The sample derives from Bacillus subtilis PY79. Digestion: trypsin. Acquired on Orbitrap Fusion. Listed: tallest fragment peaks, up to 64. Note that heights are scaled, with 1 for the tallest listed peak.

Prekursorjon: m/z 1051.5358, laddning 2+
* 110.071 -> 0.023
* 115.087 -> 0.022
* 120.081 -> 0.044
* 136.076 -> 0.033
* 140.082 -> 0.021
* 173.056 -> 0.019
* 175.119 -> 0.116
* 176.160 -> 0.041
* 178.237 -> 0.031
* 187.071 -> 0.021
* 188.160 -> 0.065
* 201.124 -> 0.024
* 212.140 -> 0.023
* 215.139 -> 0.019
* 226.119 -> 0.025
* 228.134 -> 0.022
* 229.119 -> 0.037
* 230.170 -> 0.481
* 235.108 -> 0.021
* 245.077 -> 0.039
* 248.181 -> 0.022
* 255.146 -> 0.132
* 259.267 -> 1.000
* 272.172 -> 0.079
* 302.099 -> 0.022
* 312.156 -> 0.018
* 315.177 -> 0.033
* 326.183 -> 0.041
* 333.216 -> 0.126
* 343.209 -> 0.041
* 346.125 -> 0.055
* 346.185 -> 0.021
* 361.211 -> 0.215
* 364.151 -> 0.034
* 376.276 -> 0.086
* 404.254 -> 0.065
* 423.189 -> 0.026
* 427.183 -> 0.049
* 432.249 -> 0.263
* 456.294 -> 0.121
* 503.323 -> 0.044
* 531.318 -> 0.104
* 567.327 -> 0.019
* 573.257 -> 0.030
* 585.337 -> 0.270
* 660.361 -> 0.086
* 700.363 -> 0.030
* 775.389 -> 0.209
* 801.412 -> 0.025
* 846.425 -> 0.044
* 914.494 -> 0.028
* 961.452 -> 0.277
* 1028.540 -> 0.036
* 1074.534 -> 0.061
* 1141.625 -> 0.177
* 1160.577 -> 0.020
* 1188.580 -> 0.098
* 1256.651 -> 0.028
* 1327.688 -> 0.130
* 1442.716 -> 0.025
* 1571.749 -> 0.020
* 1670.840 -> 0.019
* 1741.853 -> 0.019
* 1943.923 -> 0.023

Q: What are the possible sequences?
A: [+229.1629]-MAVEDADLNITDEIAPR
Chance of being right: 0.99

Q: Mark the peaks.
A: [(175.119, "y1"), (187.071, "internal DA"), (201.124, "internal VE-28"), (215.139, "internal IT"), (228.134, "internal LN"), (229.119, "internal VE"), (230.170, "intact tag"), (245.077, "internal ED"), (255.146, "y2-17"), (272.172, "y2"), (302.099, "internal DAD"), (326.183, "y3-17"), (333.216, "a1"), (343.209, "y3"), (346.125, "internal TDE"), (361.211, "b1"), (404.254, "a2"), (432.249, "b2"), (456.294, "y4"), (503.323, "a3"), (531.318, "b3"), (567.327, "y5-18"), (585.337, "y5"), (660.361, "b4"), (700.363, "y6"), (775.389, "b5"), (801.412, "y7"), (846.425, "b6"), (914.494, "y8"), (961.452, "b7"), (1028.540, "y9"), (1074.534, "b8"), (1141.625, "y10"), (1160.577, "a9"), (1188.580, "b9"), (1256.651, "y11"), (1327.688, "y12"), (1442.716, "y13"), (1571.749, "y14"), (1670.840, "y15"), (1741.853, "y16")]

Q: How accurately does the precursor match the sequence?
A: We calculate m/z 1051.5355, so the error is +0.3 ppm.